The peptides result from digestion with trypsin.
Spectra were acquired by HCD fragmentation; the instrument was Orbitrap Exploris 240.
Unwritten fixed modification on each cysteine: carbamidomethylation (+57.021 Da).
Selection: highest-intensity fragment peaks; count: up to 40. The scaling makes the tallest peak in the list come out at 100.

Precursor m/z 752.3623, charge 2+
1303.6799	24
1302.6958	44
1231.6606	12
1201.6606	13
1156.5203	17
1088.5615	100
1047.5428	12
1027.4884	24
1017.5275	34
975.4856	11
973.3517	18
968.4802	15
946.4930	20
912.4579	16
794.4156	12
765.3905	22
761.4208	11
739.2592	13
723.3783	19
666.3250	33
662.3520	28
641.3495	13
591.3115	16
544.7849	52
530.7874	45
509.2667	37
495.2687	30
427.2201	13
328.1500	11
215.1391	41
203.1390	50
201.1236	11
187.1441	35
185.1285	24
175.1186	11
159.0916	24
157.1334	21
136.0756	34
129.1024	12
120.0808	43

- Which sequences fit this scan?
  LSFEDFVTMTASR
Certainty: 99%

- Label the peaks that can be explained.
  m/z 120.0808: Imm-F
m/z 175.1186: y1+
m/z 201.1236: b2+
m/z 666.3250: y6+
m/z 765.3905: y7+
m/z 912.4579: y8+
m/z 1027.4884: y9+
m/z 1156.5203: y10+

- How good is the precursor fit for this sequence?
  The expected m/z is 752.3610, making the error +1.7 ppm.